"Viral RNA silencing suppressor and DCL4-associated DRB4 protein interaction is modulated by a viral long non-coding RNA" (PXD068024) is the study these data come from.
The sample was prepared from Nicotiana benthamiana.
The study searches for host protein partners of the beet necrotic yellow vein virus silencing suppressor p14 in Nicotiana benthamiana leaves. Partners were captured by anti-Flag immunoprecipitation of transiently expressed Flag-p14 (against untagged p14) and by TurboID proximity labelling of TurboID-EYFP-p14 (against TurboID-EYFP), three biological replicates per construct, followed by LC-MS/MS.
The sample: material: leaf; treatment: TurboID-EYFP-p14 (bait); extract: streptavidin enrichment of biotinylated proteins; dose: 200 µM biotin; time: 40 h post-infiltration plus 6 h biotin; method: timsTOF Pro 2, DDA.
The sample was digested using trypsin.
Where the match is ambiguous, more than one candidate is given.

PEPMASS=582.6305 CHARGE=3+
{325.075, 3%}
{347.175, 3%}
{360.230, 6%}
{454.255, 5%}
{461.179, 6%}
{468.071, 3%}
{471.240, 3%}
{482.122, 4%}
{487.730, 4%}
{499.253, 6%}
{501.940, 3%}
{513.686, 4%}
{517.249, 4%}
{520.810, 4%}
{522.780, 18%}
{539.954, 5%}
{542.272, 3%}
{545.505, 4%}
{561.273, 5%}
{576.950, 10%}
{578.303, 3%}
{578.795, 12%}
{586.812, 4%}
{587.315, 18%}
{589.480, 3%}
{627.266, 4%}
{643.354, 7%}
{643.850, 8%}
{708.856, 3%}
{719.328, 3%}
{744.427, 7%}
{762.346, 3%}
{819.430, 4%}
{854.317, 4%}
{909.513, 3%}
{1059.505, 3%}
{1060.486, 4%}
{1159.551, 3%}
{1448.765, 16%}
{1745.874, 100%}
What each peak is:
y3	360.230
y7	744.427
y8 2+	454.255
y9 2+	522.780
y10 2+	586.812
y11 2+	643.354
y12	1448.765
b3	461.179
y10-NH3 2+	578.303
parent-NH3 3+	576.950
parent	1745.874
internal YLQH	542.272
y11 2+ isotope	643.850
What it could be:
1. (pyro)-QWYLQHYGVDIGRK: very strong
Mods: cyclisation to pyroglutamate on the N-terminus | Formula: C82H116N22O21 | Calculated monoisotopic mass: 1744.8685 Da | Precursor mass error: +0.6 ppm | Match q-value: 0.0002 | Measured neutral mass: 1744.870 Da